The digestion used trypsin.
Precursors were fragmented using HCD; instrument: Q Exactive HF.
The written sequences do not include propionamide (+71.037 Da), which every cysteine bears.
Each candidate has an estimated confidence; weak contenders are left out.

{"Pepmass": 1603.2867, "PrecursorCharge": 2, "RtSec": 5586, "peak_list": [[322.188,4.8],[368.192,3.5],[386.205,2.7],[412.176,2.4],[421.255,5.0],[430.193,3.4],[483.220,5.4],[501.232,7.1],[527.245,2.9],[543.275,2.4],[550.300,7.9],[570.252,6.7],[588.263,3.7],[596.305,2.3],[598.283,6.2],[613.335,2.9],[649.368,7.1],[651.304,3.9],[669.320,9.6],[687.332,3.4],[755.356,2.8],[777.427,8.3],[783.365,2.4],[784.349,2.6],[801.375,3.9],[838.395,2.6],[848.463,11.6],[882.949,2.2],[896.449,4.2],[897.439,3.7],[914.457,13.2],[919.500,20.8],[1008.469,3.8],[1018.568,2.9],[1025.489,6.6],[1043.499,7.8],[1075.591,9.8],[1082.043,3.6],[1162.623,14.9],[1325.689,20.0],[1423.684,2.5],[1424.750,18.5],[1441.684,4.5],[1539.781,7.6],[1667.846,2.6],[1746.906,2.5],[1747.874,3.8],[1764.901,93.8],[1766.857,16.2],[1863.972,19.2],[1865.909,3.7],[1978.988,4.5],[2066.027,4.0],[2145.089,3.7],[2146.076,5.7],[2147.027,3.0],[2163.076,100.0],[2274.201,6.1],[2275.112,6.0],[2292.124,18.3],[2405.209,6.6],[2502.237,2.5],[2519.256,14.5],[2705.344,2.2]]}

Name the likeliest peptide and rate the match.
DSVGAASVNLEPSDVPQDVYSGVAAQVEVFR
Posterior probability: 0.99

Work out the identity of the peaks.
y2 322.188
y3 421.255
y4 550.300
y5 649.368
y6 777.427
y7 848.463
y8 919.500
y9 1018.568
y10 1075.591
y11 1162.623
y12 1325.689
y13 1424.750
y14 1539.781
y15 1667.846
y16 1764.901
y16²⁺ 882.949
y17 1863.972
y18 1978.988
y19 2066.027
y20 2163.076
y20²⁺ 1082.043
y21 2292.124
y22 2405.209
y23 2519.256
y25 2705.344
b5 430.193
b6 501.232
b7 588.263
b8 687.332
b9 801.375
b10 914.457
b11 1043.499
b15 1441.684
y16-NH3 1747.874
y21-NH3 2275.112
y23-NH3 2502.237
b6-H2O 483.220
b7-H2O 570.252
b8-H2O 669.320
b9-H2O 783.365
b9-NH3 784.349
b10-H2O 896.449
b10-NH3 897.439
b11-H2O 1025.489
b15-H2O 1423.684

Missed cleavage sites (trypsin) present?
No, none.